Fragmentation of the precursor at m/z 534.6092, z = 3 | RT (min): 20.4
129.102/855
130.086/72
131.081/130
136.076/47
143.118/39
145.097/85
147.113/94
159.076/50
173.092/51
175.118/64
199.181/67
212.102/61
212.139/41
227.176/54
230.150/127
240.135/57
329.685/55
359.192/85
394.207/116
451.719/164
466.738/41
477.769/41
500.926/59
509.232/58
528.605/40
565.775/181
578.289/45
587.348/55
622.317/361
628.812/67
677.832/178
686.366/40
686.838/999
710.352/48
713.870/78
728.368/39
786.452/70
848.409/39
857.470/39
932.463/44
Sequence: TKEIIDDEERTPR
Estimated probability: 99%
Molecular formula: C66H112N20O26 | Bonds covered: 9 of 12 | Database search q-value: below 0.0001 | Stretches of unproven order: E9-P12
Peak labels: y(1) 175.118; internal II-28 199.181; b(2)-18 212.139; internal II 227.176; b(2) 230.150; y(5)^2+ 329.685; b(3) 359.192; y(6)^2+ 394.207; y(7)^2+ 451.719; y(12)^3+ 500.926; y(8)^2+ 509.232; precursor-18^3+ 528.605; y(9)^2+ 565.775; y(10)^2+ 622.317; y(11)-18^2+ 677.832; y(11)^2+ 686.838

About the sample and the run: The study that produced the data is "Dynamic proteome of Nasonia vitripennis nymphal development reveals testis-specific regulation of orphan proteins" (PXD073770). Source species: Nasonia vitripennis. Digestion protease: trypsin. The mass spectrometer was Q Exactive HF.